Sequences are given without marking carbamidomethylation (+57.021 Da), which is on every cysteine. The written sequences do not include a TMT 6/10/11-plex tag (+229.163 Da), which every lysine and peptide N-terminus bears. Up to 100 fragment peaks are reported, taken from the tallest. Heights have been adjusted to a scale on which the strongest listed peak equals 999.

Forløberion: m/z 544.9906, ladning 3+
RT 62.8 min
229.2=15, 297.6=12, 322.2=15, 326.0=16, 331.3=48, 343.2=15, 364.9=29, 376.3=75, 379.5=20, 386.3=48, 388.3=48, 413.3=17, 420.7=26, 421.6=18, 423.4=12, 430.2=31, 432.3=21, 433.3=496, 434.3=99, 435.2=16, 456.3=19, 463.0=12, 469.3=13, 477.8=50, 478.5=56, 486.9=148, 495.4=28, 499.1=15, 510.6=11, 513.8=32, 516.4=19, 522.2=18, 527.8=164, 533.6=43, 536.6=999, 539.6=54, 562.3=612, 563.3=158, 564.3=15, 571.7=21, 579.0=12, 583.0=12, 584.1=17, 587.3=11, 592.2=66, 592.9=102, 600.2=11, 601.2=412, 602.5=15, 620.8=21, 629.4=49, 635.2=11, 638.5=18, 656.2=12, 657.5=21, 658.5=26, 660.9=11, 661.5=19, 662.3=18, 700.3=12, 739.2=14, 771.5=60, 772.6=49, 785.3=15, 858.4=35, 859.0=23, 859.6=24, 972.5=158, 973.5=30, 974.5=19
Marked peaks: 376.3 [y1], 433.3 [y2], 562.3 [y3], 331.3 [y4 2+], 388.3 [y5 2+], 658.5 [b4], 771.5 [b5], 386.3 [b5 2+], 858.4 [b6], 972.5 [b7], 486.9 [b7 2+], 536.6 [b8 2+], 601.2 [b9 2+], 629.4 [b10 2+], 420.7 [b6-H2O 2+], 477.8 [b7-H2O 2+], 527.8 [b8-H2O 2+ or b8-NH3 2+], 434.3 [y2 isotope], 563.3 [y3 isotope], 973.5 [b7 isotope]
ID: LISDLSNVEGK
Match confidence: secure, 99%
Theoretical neutral mass: 1631.9500 Da; Precursor error: -0.0 ppm; Explained intensity: 77%; Species: Mus musculus

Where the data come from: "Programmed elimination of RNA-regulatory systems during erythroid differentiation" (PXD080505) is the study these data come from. The study covers Homo sapiens and Mus musculus. The sample: material: sorted blood reticulocytes; method: TMT multiplexed, SPS-MS3 with FAIMS; fraction: BPRP fraction 09. Protease for the digest: trypsin. Frag. method: CID. Low-resolution MS/MS; allow 0.5 m/z on fragment masses.